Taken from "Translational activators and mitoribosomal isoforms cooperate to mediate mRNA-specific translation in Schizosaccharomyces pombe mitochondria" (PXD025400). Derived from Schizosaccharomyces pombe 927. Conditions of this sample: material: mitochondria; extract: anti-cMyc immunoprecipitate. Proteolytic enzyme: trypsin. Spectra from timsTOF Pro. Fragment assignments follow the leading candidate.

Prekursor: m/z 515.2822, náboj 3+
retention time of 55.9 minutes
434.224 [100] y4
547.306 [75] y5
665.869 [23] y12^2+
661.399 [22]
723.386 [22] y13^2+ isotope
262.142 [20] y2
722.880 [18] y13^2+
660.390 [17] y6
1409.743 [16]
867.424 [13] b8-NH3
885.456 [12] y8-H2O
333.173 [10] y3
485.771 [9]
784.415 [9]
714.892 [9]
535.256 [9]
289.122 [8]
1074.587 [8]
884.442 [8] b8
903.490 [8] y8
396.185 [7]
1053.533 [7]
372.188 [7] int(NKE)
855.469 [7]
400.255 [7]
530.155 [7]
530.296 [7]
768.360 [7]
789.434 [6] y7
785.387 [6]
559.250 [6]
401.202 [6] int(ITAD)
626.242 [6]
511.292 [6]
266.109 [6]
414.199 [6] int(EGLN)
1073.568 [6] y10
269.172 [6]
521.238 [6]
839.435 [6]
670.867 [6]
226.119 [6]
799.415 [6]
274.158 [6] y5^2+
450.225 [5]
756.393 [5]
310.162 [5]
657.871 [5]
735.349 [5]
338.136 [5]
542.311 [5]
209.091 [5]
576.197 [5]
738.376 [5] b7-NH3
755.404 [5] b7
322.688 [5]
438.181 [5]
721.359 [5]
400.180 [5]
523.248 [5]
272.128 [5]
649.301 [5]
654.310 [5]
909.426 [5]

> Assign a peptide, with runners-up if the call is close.
VNKEGLNELITADK - 99%

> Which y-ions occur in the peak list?
y2, y3, y4, y5, y6, y7, y8, y10, y12 and y13.

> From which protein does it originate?
Putative protein disulfide-isomerase C1F5.02 (SPAC1F5.02, Q10057), residues 27 to 40.